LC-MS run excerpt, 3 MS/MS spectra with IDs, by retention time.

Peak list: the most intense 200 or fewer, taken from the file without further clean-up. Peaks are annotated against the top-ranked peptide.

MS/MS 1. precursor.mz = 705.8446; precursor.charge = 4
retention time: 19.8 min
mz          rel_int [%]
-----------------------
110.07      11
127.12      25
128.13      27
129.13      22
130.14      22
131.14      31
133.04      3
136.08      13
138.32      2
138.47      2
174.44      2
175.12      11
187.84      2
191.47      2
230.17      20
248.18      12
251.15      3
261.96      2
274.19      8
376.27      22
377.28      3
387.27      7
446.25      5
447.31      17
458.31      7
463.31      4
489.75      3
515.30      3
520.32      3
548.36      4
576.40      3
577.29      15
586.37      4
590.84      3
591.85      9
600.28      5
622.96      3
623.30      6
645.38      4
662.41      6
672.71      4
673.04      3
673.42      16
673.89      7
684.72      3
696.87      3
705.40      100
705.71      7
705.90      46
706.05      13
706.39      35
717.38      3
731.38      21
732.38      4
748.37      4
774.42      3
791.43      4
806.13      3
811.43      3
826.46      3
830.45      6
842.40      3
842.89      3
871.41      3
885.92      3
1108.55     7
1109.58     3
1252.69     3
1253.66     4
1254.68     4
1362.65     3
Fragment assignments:
- y1, 376.27
- y2, 447.31
- y3, 548.36
- y4, 662.41
- y5, 791.43
- b3, 515.30
- b5, 731.38
- b6, 830.45
- b8, 1108.55
- b9^2+, 623.30
- b11^2+, 748.37
- b13^2+, 842.40
- y4-17, 645.38
- y5-17, 774.42
- immonium H, 110.07
- immonium C(cam), 133.04
- immonium Y, 136.08
- intact tag, 230.17
- tag reporter, 127.12
- tag reporter, 128.13
- tag reporter, 129.13
- tag reporter, 130.14
- tag reporter, 131.14
- y1 isotope, 377.28
- b5 isotope, 732.38
Rank 1: (tmt)-DGLTDVYN(deam)HIHMGNC(cam)AENTAK(tmt) at M+1
Confidence in the match: probable
Theoretical neutral mass: 2818.3420 Da

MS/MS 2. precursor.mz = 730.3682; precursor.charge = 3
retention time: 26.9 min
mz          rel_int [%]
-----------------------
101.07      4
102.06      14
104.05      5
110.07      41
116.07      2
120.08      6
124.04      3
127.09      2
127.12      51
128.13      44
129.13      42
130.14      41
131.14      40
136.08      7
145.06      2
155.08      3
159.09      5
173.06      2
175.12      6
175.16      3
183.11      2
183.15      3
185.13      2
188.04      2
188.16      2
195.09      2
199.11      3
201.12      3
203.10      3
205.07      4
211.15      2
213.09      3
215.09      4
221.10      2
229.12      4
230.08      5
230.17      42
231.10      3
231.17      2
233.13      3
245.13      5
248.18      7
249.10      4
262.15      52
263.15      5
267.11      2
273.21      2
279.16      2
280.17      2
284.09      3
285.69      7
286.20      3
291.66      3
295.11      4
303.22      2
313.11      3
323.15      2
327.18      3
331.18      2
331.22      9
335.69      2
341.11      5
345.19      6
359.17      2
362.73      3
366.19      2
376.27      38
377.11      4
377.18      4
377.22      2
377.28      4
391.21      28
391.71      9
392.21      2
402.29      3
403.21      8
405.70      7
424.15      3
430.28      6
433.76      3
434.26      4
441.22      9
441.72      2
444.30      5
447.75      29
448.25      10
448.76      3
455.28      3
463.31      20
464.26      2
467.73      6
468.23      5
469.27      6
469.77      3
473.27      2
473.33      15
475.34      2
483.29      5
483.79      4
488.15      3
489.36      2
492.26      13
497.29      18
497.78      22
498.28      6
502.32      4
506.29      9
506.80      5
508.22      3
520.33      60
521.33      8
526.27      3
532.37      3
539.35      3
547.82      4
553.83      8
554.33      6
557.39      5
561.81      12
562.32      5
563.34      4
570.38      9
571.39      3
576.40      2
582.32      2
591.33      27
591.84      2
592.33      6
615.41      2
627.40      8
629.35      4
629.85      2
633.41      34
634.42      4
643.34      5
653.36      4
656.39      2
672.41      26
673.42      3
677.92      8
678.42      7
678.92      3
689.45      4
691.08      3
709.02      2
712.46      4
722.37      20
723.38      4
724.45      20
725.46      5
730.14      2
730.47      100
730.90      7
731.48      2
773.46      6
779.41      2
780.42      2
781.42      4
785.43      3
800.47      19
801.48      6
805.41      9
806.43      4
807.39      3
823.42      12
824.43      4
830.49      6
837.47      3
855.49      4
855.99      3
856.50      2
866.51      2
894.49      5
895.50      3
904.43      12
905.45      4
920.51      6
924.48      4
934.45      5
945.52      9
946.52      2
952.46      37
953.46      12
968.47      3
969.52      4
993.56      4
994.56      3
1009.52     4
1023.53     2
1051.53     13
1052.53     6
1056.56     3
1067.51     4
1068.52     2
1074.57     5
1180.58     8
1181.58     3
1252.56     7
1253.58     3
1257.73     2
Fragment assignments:
- y1, 376.27
- y2, 463.31
- y3, 520.33
- y4, 633.41
- y6, 837.47
- y7, 894.49
- y7^2+, 447.75
- y8, 1009.52
- b1, 345.19
- b2, 492.26
- b3, 591.33
- b4, 722.37
- b5, 823.42
- b6, 952.46
- b7, 1051.53
- b8, 1180.58
- y3-18, 502.32
- y4-18, 615.41
- y7-64, 830.49
- y8-64, 945.52
- y9-64, 1074.57
- b5-18, 805.41
- b6-18, 934.45
- a3, 563.34
- a7, 1023.53
- internal-N(deam)GG, 230.08
- internal-N(deam)GGM(ox), 377.11
- immonium E, 102.06
- immonium M, 104.05
- immonium F, 120.08
- intact tag, 230.17
- tag reporter, 127.12
- tag reporter, 128.13
- tag reporter, 129.13
- tag reporter, 130.14
- tag reporter, 131.14
- intact tag isotope, 231.17
- y7^2+ isotope, 448.25
- y7^2+ 2nd isotope, 448.76
- y3 isotope, 521.33
- b3 isotope, 592.33
- y4 isotope, 634.42
- b4 isotope, 723.38
- y8-64 isotope, 946.52
- b6 isotope, 953.46
- b7 isotope, 1052.53
- b8 isotope, 1181.58
Rank 1: (tmt)-DFVMTEVEN(deam)GGM(ox)LGSK(tmt)
Confidence in the match: probable
Theoretical neutral mass: 2188.0798 Da

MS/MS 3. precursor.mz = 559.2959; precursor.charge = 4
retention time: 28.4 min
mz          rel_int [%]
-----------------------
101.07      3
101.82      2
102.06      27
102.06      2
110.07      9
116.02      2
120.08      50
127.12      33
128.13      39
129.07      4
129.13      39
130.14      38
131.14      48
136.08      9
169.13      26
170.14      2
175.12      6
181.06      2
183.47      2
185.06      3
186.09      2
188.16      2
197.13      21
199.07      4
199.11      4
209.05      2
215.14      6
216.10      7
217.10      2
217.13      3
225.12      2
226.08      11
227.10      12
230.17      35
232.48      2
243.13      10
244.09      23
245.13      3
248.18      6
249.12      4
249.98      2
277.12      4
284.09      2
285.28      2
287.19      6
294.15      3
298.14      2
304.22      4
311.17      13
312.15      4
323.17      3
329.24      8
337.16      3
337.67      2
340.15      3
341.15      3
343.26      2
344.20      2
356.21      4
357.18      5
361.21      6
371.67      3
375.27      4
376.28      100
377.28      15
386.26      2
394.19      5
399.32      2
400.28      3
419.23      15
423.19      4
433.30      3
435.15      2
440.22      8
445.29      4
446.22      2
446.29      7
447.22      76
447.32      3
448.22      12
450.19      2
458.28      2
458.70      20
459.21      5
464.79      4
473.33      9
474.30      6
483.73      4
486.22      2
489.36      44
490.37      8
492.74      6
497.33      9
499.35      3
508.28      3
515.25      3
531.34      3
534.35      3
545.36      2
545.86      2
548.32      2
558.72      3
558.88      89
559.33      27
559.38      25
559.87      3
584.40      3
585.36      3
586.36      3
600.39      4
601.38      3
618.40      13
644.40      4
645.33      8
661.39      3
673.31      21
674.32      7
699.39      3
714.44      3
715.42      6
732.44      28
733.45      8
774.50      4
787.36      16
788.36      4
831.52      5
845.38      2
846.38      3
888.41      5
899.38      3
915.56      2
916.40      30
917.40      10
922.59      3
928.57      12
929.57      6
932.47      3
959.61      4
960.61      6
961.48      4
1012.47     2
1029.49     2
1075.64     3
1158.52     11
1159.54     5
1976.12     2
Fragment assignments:
- y1, 376.28
- y2, 489.36
- y3, 618.40
- y4, 732.44
- y5, 831.52
- y6, 928.57
- y6^2+, 464.79
- y7, 1075.64
- b1, 287.19
- b2, 447.22
- b4, 673.31
- b5, 787.36
- b6, 916.40
- b7, 1029.49
- b8, 1158.52
- y3-18, 600.39
- y3-17, 601.38
- y4-18, 714.44
- y4-17, 715.42
- b6-17, 899.38
- b7-17, 1012.47
- a2, 419.23
- a6, 888.41
- internal-PV-28, 169.13
- internal-PV, 197.13
- internal-PE-28, 199.11
- internal-EI-28, 215.14
- internal-EN-28, 216.10
- internal-FP-28, 217.13
- internal-EI-18, 225.12
- internal-EN-18, 226.08
- internal-PE, 227.10
- internal-EI, 243.13
- internal-EN, 244.09
- internal-FP, 245.13
- internal-EF-28, 249.12
- internal-EF, 277.12
- internal-PVN, 311.17
- internal-PEN, 341.15
- internal-NEI, 357.18
- internal-PVNE, 440.22
- internal-ENEI, 486.22
- immonium E, 102.06
- immonium F, 120.08
- intact tag, 230.17
- tag reporter, 127.12
- tag reporter, 128.13
- tag reporter, 129.13
- tag reporter, 130.14
- tag reporter, 131.14
- internal-PV-28 isotope, 170.14
- internal-EN-28 isotope, 217.10
- y1 isotope, 377.28
- b2 isotope, 448.22
- y2 isotope, 490.37
- b4 isotope, 674.32
- b5 isotope, 788.36
- b6 isotope, 917.40
- y6 isotope, 929.57
Rank 1: (tmt)-GC(cam)PENEIEFPVNEIK(tmt) at M+1
Confidence in the match: confident
Theoretical neutral mass: 2232.1502 Da

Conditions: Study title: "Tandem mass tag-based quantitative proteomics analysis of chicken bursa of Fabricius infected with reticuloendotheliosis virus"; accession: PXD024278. Species sampled: Gallus gallus. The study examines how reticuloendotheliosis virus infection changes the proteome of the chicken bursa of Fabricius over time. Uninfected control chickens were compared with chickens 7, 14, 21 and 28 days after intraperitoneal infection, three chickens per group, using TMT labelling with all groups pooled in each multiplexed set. Proteins were cut into peptides with trypsin. Fragmentation: HCD; instrument: Q Exactive Plus.